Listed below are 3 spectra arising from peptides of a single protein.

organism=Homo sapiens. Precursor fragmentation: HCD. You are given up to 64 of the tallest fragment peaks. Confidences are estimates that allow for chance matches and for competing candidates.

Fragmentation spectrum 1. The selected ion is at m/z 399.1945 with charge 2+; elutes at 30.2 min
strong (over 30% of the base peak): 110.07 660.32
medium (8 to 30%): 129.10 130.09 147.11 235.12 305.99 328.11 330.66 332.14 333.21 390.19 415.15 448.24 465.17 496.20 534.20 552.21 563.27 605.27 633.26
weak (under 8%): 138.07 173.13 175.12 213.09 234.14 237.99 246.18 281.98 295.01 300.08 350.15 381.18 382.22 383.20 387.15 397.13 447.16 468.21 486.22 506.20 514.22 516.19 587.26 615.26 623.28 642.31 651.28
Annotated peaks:
  110.07 immonium H
  129.10 y1-H2O
  130.09 y1-NH3
  147.11 y1
  213.09 int PD
  235.12 b2
  246.18 y2
  328.11 int PDD
  330.66 y6++
  332.14 b3-H2O
  333.21 y3
  350.15 b3
  390.19 parent-H2O++
  415.15 int PDDS
  447.16 b4-H2O
  448.24 y4
  465.17 b4
  514.22 int PDDSV
  534.20 b5-H2O
  552.21 b5
  563.27 y5
  623.28 a6
  633.26 b6-H2O
  642.31 y6-H2O
  651.28 b6
  660.32 y6
Possible sequences:
1. HPDDSVK [99%]

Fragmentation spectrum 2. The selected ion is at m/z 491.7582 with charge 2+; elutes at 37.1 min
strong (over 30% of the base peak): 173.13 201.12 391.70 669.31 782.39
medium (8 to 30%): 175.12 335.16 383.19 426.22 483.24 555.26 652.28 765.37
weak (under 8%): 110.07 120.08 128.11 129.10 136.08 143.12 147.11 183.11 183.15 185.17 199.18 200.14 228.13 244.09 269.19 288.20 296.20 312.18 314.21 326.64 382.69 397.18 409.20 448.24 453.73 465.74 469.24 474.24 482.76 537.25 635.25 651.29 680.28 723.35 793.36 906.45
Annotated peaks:
  110.07 immonium H
  173.13 a2
  175.12 y1
  183.11 b2-H2O
  200.14 int LN-CO
  201.12 b2
  228.13 int LN
  244.09 int NE
  296.20 b3-H2O
  312.18 y2
  314.21 b3
  326.64 y5-NH3++
  335.16 y5++
  382.69 y6-H2O++
  383.19 y6-NH3++
  391.70 y6++
  409.20 y3-NH3
  426.22 y3
  448.24 y7++
  482.76 parent-H2O++
  483.24 parent-NH3++
  537.25 y4-H2O
  555.26 y4
  651.29 y5-H2O
  652.28 y5-NH3
  669.31 y5
  765.37 y6-NH3
  782.39 y6
Possible sequences:
1. SLLNENHR [99%]

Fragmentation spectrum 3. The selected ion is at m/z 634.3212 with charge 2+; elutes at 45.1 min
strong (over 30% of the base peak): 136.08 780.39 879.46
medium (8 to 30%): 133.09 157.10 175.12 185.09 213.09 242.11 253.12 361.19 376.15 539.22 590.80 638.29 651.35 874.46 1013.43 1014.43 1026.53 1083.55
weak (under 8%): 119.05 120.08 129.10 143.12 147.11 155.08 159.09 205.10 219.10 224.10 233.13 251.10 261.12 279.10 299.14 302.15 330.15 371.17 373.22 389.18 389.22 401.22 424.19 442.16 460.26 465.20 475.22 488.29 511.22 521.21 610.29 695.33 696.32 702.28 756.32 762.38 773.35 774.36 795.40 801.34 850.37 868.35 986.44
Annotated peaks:
  120.08 immonium F
  136.08 immonium Y
  155.08 int PG
  157.10 a2
  175.12 y1
  185.09 b2
  205.10 int GF
  224.10 b3-H2O
  242.11 b3
  302.15 int PGF
  371.17 b4-H2O
  401.22 int PGFV
  590.80 y10++
  651.35 y5
  762.38 y6-H2O
  780.39 y6
  879.46 y7
  1026.53 y8
  1083.55 y9
Possible sequences:
1. SPGFVEYVVDR [99%]

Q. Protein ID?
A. 26S proteasome non-ATPase regulatory subunit 5 (PSMD5, Q16401).

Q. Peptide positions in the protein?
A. SLLNENHR (51-58), HPDDSVK (94-100), SPGFVEYVVDR (434-444).

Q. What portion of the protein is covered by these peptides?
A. Of the 504 residues in the protein, the peptides cover 26, or 5%.